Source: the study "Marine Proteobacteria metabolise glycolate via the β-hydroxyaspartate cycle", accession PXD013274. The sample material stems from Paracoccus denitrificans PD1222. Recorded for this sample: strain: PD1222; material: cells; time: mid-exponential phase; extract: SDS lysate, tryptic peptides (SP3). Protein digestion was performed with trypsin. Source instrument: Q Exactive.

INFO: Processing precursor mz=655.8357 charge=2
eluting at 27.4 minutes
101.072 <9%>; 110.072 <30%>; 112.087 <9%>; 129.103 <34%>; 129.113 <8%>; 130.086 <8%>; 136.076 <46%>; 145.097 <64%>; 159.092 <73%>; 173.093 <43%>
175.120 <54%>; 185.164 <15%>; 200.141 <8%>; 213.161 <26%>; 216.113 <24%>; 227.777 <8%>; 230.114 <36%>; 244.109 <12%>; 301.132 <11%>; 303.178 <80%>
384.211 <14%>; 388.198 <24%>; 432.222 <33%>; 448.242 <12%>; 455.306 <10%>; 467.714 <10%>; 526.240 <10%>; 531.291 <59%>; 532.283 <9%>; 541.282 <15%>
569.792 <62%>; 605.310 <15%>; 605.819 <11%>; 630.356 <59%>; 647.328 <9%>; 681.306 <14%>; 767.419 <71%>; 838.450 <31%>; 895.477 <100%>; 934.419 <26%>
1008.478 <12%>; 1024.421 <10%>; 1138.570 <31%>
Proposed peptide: TAGWGAHVVEQR
Confidence: 99%
PTMs: none | Calculated mass: 1309.6527 Da | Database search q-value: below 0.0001 | Organism: Paracoccus denitrificans | Order not fixed by the main ion series: none
Ion assignments:
| m/z | ion |
|---|---|
| 175.120 | y1 |
| 303.178 | y2 |
| 432.222 | y3 |
| 531.291 | y4 |
| 630.356 | y5 |
| 767.419 | y6 |
| 384.211 | y6++ |
| 838.450 | y7 |
| 895.477 | y8 |
| 448.242 | y8++ |
| 541.282 | y9++ |
| 1138.570 | y10 |
| 569.792 | y10++ |
| 605.310 | y11++ |
| 173.093 | b2 |
| 230.114 | b3 |
| 681.306 | b7 |
| 532.283 | y9-H2O++ |
| 526.240 | b6-H2O |
| 145.097 | a2 |
| 647.328 | precursor-NH3++ |
| 216.113 | GW-CO internal |
| 244.109 | GW internal |
| 301.132 | GWG internal |
| 101.072 | immonium Q |
| 110.072 | immonium H |
| 112.087 | immonium R-NH3 |
| 129.113 | immonium R |
| 159.092 | immonium W |